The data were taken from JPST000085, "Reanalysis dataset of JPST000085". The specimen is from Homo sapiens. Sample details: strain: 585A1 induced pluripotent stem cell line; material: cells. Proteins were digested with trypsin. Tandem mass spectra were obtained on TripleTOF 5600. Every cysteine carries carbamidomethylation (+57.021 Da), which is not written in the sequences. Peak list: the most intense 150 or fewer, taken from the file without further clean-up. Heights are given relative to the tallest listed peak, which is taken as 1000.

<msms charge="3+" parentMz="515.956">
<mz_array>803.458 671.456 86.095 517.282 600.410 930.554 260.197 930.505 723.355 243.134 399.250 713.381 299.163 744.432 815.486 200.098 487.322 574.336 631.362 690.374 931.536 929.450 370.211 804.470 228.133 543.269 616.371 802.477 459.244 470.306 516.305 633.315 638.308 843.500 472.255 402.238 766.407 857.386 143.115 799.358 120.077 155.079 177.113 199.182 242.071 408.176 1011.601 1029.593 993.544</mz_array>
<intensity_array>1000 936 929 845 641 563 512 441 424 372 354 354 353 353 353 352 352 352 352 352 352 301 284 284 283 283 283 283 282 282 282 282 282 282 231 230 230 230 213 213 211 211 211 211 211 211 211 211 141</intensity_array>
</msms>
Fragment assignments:
86.10 → imm. L/I
143.12 → a2
260.20 → y2
370.21 → b4
399.25 → y8-H2O^2
470.31 → y4-NH3
487.32 → y4
600.41 → y5
671.46 → y6
815.49 → y8
929.45 → b10-NH3
1011.60 → y10-H2O
1029.59 → y10
Suggested sequence: AVQAFVDGSAIQVLK
How sure: high
Calculated monoisotopic mass: 1544.8562 Da | Matched intensity: 32% | Bond coverage: 7 of 14 | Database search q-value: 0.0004 | From protein: SPATS2-like protein (SPATS2L, Q9NUQ6) | Taxon: Homo sapiens | Residues the ladder does not order: A1-A4, V6-D7, G8-S9, Q12-V13, L14-K15